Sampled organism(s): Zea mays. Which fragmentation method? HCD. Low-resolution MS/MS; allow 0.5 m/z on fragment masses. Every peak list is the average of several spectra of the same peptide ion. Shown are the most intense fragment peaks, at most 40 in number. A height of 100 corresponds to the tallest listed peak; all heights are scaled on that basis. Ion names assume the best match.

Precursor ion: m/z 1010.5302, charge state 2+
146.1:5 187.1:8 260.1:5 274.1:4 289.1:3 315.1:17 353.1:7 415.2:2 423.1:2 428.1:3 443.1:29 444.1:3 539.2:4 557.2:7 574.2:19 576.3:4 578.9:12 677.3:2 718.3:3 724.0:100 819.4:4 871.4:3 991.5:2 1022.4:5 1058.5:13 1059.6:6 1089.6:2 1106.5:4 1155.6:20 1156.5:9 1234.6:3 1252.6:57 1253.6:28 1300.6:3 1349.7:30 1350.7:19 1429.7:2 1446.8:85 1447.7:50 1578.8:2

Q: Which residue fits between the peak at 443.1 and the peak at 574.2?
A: The gap is 131.1, which matches methionine (M), residue mass 131.0.

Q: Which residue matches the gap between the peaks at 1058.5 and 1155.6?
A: The gap comes to 97.1. The residue that fits is proline (P), residue mass 97.1.

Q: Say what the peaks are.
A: y2 +IK = 260.1, y5 +QST = 576.3, y7 +AA = 718.3, y8 +T = 819.4, y11 +PAA = 1058.5, y12 +P = 1155.6, y13 +P = 1252.6, y14 +P = 1349.7, y15 +P = 1446.8, y15^2 = 724.0, b2 +SV = 187.1, b3 +Q = 315.1, b4 +Q = 443.1, b5 +M = 574.2, y13-H2O = 1234.6, y15-NH3 = 1429.7, b5-NH3 = 557.2, a4 = 415.2, b4 isotope = 444.1, y12 isotope = 1156.5, y13 isotope = 1253.6, y14 isotope = 1350.7, y15 isotope = 1447.7

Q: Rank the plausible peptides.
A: SVQQMPPPPPAATAAQSTIK
Confidence: 0.99

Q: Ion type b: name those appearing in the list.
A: b2, b3, b4 and b5.

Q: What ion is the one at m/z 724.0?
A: That's y15^2 at m/z 724.0, in other words the last 15 residues (PPPPPAATAAQSTIK), charge 2+.